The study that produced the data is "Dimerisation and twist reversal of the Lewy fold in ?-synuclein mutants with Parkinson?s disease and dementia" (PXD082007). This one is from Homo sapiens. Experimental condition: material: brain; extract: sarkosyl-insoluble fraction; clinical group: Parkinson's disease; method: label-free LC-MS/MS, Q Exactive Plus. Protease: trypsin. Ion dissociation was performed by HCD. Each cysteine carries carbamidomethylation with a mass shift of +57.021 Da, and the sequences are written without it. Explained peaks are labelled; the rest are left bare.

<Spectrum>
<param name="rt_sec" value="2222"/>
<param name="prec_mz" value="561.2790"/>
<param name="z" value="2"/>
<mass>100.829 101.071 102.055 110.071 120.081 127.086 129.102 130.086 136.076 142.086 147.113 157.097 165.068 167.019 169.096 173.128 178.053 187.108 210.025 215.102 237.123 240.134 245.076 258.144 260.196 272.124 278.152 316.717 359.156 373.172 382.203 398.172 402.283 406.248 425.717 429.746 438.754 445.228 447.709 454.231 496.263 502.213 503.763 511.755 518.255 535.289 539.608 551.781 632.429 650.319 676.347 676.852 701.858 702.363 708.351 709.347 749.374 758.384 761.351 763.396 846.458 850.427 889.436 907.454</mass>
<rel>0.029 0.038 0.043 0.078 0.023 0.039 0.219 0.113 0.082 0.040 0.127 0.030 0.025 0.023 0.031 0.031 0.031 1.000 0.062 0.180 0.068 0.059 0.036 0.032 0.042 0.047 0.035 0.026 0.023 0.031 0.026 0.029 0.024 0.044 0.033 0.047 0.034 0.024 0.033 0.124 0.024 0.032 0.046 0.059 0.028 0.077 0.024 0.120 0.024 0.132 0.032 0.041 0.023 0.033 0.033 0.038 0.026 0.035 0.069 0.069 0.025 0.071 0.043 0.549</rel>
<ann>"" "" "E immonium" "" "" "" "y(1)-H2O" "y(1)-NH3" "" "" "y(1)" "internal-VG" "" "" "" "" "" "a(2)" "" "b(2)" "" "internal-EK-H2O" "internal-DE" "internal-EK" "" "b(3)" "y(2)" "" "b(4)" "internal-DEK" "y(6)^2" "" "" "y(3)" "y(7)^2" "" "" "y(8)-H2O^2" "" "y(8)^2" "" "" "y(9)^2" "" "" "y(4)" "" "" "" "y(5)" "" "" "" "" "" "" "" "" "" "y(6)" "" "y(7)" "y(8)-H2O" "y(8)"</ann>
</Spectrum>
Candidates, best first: {"DVGSLDEKMK": "99%"}
PTMs: none
Formula: C46H80N12O18S
Error: +0.0 ppm
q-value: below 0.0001
Protein's organism: Homo sapiens